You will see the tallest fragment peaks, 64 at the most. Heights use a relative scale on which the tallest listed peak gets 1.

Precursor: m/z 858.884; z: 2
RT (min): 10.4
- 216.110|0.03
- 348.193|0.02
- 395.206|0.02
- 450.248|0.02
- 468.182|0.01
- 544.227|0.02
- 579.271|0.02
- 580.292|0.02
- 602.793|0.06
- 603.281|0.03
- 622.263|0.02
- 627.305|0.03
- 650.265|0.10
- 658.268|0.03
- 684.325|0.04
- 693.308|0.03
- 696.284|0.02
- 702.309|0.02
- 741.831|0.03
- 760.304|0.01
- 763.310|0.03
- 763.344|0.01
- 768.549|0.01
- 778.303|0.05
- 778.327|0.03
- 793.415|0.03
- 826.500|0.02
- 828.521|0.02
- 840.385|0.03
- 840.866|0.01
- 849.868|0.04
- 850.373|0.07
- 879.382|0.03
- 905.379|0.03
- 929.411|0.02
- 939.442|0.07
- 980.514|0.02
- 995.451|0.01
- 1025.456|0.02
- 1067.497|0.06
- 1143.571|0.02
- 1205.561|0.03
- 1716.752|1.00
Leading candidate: SFDYHQFVDETNSK
Estimated confidence: high
Close rivals: none
PTMs: none
Theoretical neutral mass: 1715.7427 Da
Cleavages seen: 7 of 13
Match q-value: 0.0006
Measured neutral mass: 1715.753 Da
Stretches of unproven order: S1-F2, F7-V8, D9-T11, N12-K14
Fragment assignments: [(348.193, "y3"), (693.308, "y6"), (939.442, "y8"), (1067.497, "y9"), (602.793, "y10(2+)"), (684.325, "y11(2+)"), (741.831, "y12(2+)"), (650.265, "b5"), (778.327, "b6"), (760.304, "b6-H2O"), (849.868, "parent-H2O(2+)"), (850.373, "parent-NH3(2+)")]

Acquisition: The protein sample was treated with trypsin for digestion.